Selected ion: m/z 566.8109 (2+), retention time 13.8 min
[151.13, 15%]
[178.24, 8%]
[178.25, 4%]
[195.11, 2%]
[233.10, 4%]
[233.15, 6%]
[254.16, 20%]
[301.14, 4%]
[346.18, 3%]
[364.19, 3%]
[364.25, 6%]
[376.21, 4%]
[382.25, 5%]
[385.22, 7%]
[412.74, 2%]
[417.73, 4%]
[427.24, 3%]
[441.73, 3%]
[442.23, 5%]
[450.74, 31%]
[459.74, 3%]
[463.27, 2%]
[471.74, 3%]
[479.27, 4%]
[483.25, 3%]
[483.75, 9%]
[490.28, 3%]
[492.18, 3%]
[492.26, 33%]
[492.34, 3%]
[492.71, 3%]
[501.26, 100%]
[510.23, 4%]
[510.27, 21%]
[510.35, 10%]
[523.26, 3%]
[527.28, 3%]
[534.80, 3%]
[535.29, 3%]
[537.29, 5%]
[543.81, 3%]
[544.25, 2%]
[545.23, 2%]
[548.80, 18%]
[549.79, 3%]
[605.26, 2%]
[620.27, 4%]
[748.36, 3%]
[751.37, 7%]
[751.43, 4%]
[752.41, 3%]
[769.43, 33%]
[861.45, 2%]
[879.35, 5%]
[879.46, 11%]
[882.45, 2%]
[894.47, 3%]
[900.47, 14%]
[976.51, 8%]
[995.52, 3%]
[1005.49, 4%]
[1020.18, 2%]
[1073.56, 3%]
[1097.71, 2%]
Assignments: 233.15 = y2 +TL, 364.19 = y3 +M, 751.37 = y7, 879.46 = y8 +K, 976.51 = y9 +P, 254.16 = b2 +RP, 382.25 = b3 +K, 510.35 = b4 +K, 769.43 = b7 +SGD, 385.22 = b7^2+, 900.47 = b8 +M, 450.74 = b8^2+, 501.26 = b9^2+ +T, 346.18 = y3-H2O, 605.26 = y6-H2O, 861.45 = y8-H2O, 364.25 = b3-H2O, 492.34 = b4-H2O, 751.43 = b7-H2O, 752.41 = b7-NH3, 376.21 = b7-H2O^2+, 441.73 = b8-H2O^2+, 492.26 = b9-H2O^2+, 233.10 = internal MT
First choice: RPKKSGDMTL 99%
Elemental formula: C47H85N15O15S
Theoretical neutral mass: 1131.6070 Da
Mass error: +0.2 ppm
Matched intensity: 64%
Protein match: Biorientation of chromosomes in cell division protein 1-like 1 (BOD1L1, Q8NFC6)
Residues: 1104-1113
Protein's organism: Homo sapiens
Stretches of unproven order: S5-D7

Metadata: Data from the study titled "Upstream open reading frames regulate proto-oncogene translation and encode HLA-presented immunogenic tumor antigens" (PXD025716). The material is from Homo sapiens. Conditions of this sample: material: CD34-enriched hematopoietic progenitor cells from mobilized blood; clinical group: benign (no hematological malignancy); extract: HLA class I peptides (W6/32 immunoaffinity); method: nano-LC-MS/MS, Orbitrap Fusion Lumos, CID, positive. Which protease was used? None; the peptides were measured undigested. Fragmentation | CID.